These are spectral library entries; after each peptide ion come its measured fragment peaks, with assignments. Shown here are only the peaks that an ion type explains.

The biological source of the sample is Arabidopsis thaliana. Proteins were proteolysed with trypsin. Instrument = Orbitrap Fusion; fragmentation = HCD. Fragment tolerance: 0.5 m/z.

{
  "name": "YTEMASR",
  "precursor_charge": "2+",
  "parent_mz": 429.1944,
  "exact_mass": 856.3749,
  "m_z": [237.10,245.07,247.14,262.17,265.15,316.23,333.19,376.09,447.31,464.24,465.19,575.28,593.35,594.27,676.25,694.36],
  "int": [41,16,21,9,11,9,29,8,4,64,14,18,100,41,9,72],
  "label": ["a2","y2-NH3","b2-H2O","y2","b2","y3-NH3","y3","b3-H2O","y4-NH3","y4","y4 13C","y5-H2O","y5","y5 13C","y6-H2O","y6"]
}
Confidence: confident, 99%

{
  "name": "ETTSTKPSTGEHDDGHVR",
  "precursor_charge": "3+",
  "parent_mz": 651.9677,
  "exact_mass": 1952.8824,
  "m_z": [203.04,213.04,314.10,418.13,468.36,511.48,541.60,583.26,605.54,609.26,644.84,646.35,654.29,698.32,699.42,718.13,768.44,811.89,835.31,862.39,1119.56,1306.58],
  "int": [10,8,8,19,13,6,9,11,12,28,12,100,27,37,7,27,7,10,8,13,7,12],
  "label": ["a2","b2-H2O","b3-H2O","y7(2+)","y4","y9(2+)","y15(3+)","y5","y11(2+)","y17(3+)","y12-H2O(2+)","p-H2O(3+)","y12(2+)","y6","y6 13C","y13(2+)","y14(2+)","y15(2+)","y7","y16(2+)","b11","y12"]
}
Confidence: confident, 99%

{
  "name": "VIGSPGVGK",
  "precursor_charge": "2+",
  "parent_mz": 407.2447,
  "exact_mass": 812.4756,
  "m_z": [204.02,213.12,303.21,360.40,398.13,457.35,458.26,511.31,526.18,544.36,601.25,697.29,714.28],
  "int": [22,20,17,8,17,100,18,7,5,7,95,9,17],
  "label": ["y2","b2","y3","y4","p-H2O(2+)","y5","y5 13C","b6","y6-H2O","y6","y7","y8-NH3","y8"]
}
Confidence: confident, 99%

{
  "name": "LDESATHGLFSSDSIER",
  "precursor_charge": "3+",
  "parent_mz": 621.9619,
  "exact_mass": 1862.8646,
  "m_z": [201.02,229.10,504.32,619.28,624.69,706.39,707.37,710.21,753.82,754.28,793.44,794.43,809.51,818.45,875.90,924.46,940.49,941.41,1110.53,1111.44,1247.53,1248.43],
  "int": [39,57,35,21,57,26,14,13,28,27,32,16,37,100,69,9,44,11,54,47,14,11],
  "label": ["a2","b2","y4","y5","y11(2+)","y6","y6 13C","y13(2+)","y14(2+)","b7","y7","y7 13C","y15-H2O(2+)","y15(2+)","y16(2+)","b9","y8","y8 13C","y10","y10 13C","y11","y11 13C"]
}
Confidence: confident, 99%

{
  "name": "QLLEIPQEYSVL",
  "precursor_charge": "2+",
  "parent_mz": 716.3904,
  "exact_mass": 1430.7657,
  "m_z": [214.18,231.20,242.17,338.21,355.19,356.16,466.29,467.25,484.29,485.29,569.33,579.45,597.34,598.32,822.48,835.44,951.45,952.59,1183.56],
  "int": [24,38,30,41,100,33,32,46,83,33,46,64,99,29,32,31,37,25,26],
  "label": ["a2","y2","b2","b3-NH3","b3","b3 13C","b4-H2O","b4-NH3","b4","b4 13C","a5","b5-H2O","b5","b5 13C","b7","y7","b8","b8 13C","b10-H2O"]
}
Confidence: confident, 99%

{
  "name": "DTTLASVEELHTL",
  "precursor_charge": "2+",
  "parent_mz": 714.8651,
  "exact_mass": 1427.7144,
  "m_z": [215.14,300.12,318.14,352.17,370.28,371.29,413.28,431.22,484.33,502.22,571.31,741.32,742.39,840.52,909.45,927.50,928.50,980.52,981.68,998.51,999.68,1111.57],
  "int": [20,100,35,25,60,21,37,26,19,18,13,36,16,19,27,56,40,28,21,65,49,20],
  "label": ["y2-H2O","b3-H2O","b3","y3-H2O","y3","y3 13C","b4-H2O","b4","b5-H2O","b5","b6-H2O","y6","y6 13C","y7","y8-H2O","y8","y8 13C","y9-H2O","y9-H2O 13C","y9","y9 13C","y10"]
}
Confidence: confident, 99%